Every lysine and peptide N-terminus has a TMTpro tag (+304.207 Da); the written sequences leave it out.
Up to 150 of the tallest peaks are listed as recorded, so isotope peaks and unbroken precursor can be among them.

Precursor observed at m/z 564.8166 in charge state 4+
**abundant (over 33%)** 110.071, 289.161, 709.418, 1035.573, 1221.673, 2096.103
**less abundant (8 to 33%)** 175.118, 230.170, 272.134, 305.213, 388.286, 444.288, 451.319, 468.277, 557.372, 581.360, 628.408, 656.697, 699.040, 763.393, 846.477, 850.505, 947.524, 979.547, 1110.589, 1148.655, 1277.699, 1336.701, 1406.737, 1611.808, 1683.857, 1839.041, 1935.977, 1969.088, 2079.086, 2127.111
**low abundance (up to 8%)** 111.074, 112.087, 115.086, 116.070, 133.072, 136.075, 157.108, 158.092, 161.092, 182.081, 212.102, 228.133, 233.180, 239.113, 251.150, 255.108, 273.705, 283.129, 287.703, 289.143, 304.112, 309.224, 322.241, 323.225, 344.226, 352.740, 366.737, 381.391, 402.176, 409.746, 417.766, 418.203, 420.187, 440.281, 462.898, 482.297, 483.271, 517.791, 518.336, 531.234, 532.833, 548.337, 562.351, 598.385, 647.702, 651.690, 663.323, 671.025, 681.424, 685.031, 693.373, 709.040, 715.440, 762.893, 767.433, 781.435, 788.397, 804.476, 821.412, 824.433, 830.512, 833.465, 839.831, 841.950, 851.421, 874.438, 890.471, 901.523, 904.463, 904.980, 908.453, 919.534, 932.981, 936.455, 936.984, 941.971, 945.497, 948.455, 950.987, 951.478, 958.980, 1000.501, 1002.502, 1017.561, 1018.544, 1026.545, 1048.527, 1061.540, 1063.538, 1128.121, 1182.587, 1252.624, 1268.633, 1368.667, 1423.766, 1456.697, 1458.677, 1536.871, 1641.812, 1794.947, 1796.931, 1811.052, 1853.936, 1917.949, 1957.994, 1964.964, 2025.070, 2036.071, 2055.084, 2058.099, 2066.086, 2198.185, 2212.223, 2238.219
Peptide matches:
#1 RLASTSDIEEKENR [0.99]
Modifications: only the fixed ones
Molecular formula: C82[13C]14H164N24[15N]4O33
Calculated monoisotopic mass: 2255.2367 Da
Share of listed intensity explained: 38%
Backbone bonds with an ion: 11 of 13
Protein's organism: Mus musculus
Precursor neutral mass: 2255.237 Da
Residues the ladder does not order: R1-L2, T5-S6
Ions assigned: {"112.087": "Imm-R-NH3", "157.108": "y1-H2O", "158.092": "y1-NH3", "175.118": "y1", "272.134": "y2-NH3", "287.703": "b2++", "289.161": "y2", "304.112": "int(TSD)", "305.213": "cleaved tag", "323.225": "b3++", "366.737": "b4++", "418.203": "y3", "557.372": "b2-NH3", "628.408": "b3-NH3", "656.697": "b12+++", "715.440": "b4-NH3", "762.893": "y10++", "804.476": "int(IEEK)", "850.505": "y4", "979.547": "y5", "1017.561": "b7-H2O", "1018.544": "b7-NH3", "1035.573": "b7", "1148.655": "b8", "1221.673": "y7", "1277.699": "b9", "1336.701": "y8", "1406.737": "b10", "1611.808": "y11", "1811.052": "a11", "1839.041": "b11"}

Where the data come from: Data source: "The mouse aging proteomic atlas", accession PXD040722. The sample was sourced from Mus musculus. The sample: strain: C57BL/6J; genotype: wild type; mixed in run: ages 6, 15, 24 and 30 months. The protease here was trypsin. Tandem mass spectra were obtained on Orbitrap Fusion Lumos.